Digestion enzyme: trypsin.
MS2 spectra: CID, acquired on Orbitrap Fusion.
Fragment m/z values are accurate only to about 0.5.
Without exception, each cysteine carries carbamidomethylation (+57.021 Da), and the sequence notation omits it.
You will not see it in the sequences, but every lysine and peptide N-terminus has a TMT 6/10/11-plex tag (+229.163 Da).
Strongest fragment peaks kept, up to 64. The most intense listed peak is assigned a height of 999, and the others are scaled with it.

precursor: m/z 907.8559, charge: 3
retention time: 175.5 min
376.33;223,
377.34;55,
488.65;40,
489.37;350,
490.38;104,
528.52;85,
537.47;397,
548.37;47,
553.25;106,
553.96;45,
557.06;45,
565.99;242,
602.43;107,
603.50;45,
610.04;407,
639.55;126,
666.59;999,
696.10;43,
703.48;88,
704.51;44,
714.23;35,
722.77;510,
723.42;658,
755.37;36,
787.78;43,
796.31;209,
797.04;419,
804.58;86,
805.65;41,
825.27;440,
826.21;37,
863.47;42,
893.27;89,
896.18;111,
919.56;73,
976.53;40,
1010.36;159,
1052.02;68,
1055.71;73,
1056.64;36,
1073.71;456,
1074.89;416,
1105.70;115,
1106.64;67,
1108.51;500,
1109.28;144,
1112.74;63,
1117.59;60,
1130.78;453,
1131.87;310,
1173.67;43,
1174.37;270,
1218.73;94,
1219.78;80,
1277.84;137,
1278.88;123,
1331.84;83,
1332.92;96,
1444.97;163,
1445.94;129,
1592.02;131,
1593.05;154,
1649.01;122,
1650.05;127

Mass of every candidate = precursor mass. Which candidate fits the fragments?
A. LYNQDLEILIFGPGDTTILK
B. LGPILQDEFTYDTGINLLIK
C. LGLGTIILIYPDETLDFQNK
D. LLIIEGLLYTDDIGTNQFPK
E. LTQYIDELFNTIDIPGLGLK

Select A (LYNQDLEILIFGPGDTTILK). How many b and y ions does each candidate match? 24 for A, 7 for B, 3 for C, 1 for D and 2 for E.

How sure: confident
Assignments: 376.33 [y1 +K], 489.37 [y2 +L], 703.48 [y4 +TI], 804.58 [y5 +T], 919.56 [y6 +D], 1073.71 [y8 +PG], 537.47 [y8 2+], 1130.78 [y9 +G], 565.99 [y9 2+], 1277.84 [y10 +F], 639.55 [y10 2+], 696.10 [y11 2+ +I], 863.47 [b5], 976.53 [b6 +L], 1105.70 [b7 +E], 1218.73 [b8 +I], 610.04 [b8 2+], 1331.84 [b9 +L], 666.59 [b9 2+], 1444.97 [b10 +I], 722.77 [b10 2+], 1592.02 [b11 +F], 1649.01 [b12 +G], 825.27 [b12 2+], 1010.36 [b16 2+], 1173.67 [b19 2+ +TIL], 1055.71 [y8-H2O], 1112.74 [y9-H2O], 714.23 [b10-H2O 2+], 893.27 [b14-H2O 2+], 602.43 [b3-H2O or y3], 1108.51 [y18 2+ or b18-H2O 2+], 377.34 [y1 isotope], 490.38 [y2 isotope], 704.51 [y4 isotope], 805.65 [y5 isotope], 1056.64 [y8-H2O isotope], 1106.64 [b7 isotope], 1131.87 [y9 isotope], 1219.78 [b8 isotope], 1278.88 [y10 isotope], 1445.94 [b10 isotope], 1593.05 [b11 isotope], 1650.05 [b12 isotope]